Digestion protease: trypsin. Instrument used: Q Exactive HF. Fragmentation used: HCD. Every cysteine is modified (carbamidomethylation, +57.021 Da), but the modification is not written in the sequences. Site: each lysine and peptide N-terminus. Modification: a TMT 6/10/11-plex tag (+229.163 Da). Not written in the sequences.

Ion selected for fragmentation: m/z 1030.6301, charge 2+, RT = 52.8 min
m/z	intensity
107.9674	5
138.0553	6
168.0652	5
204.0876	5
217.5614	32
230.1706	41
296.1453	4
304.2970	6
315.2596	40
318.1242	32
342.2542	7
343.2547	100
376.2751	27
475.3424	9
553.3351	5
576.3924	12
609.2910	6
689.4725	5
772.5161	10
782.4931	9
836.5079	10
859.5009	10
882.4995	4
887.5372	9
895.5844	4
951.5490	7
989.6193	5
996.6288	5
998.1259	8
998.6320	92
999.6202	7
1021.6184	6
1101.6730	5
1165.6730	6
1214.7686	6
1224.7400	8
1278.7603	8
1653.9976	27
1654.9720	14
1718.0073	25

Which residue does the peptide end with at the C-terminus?
Lysine, i.e. K.

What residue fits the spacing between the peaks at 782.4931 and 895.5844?
Subtraction gives 113.0913, which matches the residue mass of leucine or isoleucine (L/I) (113.0841).

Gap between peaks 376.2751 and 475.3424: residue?
Difference 99.0673, in line with valine (V) (residue mass 99.0684).

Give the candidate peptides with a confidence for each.
IPAGTILTLDM(+15.99)LTVK
Probability: 0.99

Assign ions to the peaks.
y1: 376.2751
y2: 475.3424
y3: 576.3924
y4: 689.4725
y5: 836.5079
y6: 951.5490
y8: 1165.6730
y9: 1278.7603
y14: 1718.0073
y14^2: 859.5009
b1: 343.2547
b6: 782.4931
b7: 895.5844
b8: 996.6288
b10: 1224.7400
y5-CH4SO: 772.5161
y6-CH4SO: 887.5372
y8-CH4SO: 1101.6730
y14-CH4SO: 1653.9976
a1: 315.2596
parent-CH4SO^2: 998.6320
parent-H2O^2: 1021.6184
internal PAGTIL: 553.3351
tag ion: 230.1706

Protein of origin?
N-acetylneuraminate-9-phosphate synthase (Nans, A0A8I6GKW3), residues 301 to 315 (shared; other genes: 1).

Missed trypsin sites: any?
No.

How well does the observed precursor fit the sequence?
The error is +4.3 ppm, given a calculated m/z of 1030.6257.